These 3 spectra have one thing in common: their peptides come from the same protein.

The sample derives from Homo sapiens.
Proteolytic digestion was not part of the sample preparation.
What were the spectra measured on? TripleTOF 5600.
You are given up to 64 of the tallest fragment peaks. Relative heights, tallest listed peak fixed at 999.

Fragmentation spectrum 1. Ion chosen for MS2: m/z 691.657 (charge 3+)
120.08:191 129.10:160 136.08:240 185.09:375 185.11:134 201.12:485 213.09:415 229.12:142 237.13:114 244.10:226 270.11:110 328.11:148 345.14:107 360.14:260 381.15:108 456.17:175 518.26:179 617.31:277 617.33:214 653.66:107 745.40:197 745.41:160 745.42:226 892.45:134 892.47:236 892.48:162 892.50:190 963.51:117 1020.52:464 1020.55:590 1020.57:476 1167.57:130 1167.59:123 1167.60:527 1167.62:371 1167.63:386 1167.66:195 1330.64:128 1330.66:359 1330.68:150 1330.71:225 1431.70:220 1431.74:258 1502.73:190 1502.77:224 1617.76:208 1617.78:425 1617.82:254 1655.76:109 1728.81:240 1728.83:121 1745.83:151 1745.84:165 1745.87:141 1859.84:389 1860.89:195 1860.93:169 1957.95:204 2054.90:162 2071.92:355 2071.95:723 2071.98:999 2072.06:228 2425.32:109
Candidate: DPDQDATYFGAFKVRDID, very strong
Peak identities:
y4: 518.26
y5 +V: 617.33
y6 +K: 745.42
y7 +F: 892.48
y8 +A: 963.51
y9 +G: 1020.55
y10 +F: 1167.62
y11 +Y: 1330.68
y12 +T: 1431.74
y13 +A: 1502.77
y14 +D: 1617.78
y15 +Q: 1745.84
y16 +D: 1860.89
y17 +P: 1957.95
b2 +DP: 213.09
b3 +D: 328.11
b4 +Q: 456.17
y2-H2O: 229.12
y15-NH3: 1728.83
a2: 185.09
imm(F): 120.08
imm(Y): 136.08

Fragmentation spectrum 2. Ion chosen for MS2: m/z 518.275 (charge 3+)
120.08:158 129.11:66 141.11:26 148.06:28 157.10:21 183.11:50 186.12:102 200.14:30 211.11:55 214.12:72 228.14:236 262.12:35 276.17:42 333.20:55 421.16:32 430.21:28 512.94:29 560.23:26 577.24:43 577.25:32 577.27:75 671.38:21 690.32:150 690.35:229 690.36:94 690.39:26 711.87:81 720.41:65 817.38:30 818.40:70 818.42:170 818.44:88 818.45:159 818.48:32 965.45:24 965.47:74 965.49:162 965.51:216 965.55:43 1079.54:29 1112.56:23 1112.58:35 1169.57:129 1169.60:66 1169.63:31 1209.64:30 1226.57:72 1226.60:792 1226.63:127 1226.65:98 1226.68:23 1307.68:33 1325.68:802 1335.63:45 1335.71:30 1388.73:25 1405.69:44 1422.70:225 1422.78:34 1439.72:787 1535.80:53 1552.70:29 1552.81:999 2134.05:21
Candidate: INVGGFFKLRSGEE, very strong
Peak identities:
y1 +E: 148.06
y4 +SGE: 421.16
y5 +R: 577.25
y6 +L: 690.35
y7 +K: 818.44
y8 +F: 965.51
y9 +F: 1112.58
y10 +G: 1169.60
y11 +G: 1226.60
y12 +V: 1325.68
y13 +N: 1439.72
b2 +IN: 228.14
y5-NH3: 560.23
y12-H2O: 1307.68
y13-NH3: 1422.70
b13-NH3: 1388.73
a2: 200.14
parent: 1552.81
int NV-CO: 186.12
int NV: 214.12
int GGF: 262.12
int FK: 276.17
int RSGE: 430.21

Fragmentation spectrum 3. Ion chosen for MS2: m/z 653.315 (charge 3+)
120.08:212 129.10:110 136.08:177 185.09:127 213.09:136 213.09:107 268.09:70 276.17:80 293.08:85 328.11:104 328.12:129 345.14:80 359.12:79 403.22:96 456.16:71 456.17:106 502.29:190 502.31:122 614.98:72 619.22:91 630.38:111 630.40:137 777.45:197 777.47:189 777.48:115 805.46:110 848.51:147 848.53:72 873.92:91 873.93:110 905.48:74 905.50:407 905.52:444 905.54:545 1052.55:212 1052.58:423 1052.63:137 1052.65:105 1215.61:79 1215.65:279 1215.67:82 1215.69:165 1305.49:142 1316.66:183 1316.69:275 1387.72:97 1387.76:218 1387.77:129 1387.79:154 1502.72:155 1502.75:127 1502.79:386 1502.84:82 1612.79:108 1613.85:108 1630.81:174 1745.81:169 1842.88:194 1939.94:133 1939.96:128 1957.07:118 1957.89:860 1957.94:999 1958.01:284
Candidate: DPDQDATYFGAFKVRDI, very strong
Peak identities:
y3 +RDI: 403.22
y4 +V: 502.29
y5 +K: 630.40
y6 +F: 777.47
y7 +A: 848.51
y8 +G: 905.52
y9 +F: 1052.58
y10 +Y: 1215.65
y11 +T: 1316.69
y12 +A: 1387.72
y13 +D: 1502.75
y14 +Q: 1630.81
y15 +D: 1745.81
y16 +P: 1842.88
b2 +DP: 213.09
b3 +D: 328.12
b4 +Q: 456.17
y14-H2O: 1612.79
a2: 185.09
int DQD: 359.12
imm(Y): 136.08

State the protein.
Tumor necrosis factor ligand superfamily member 11 (TNFSF11, O14788).

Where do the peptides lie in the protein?
INVGGFFKLRSGEE (275-288), DPDQDATYFGAFKVRDI (300-316), DPDQDATYFGAFKVRDID (300-317).

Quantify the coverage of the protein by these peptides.
32 of 317 residues; coverage 10%.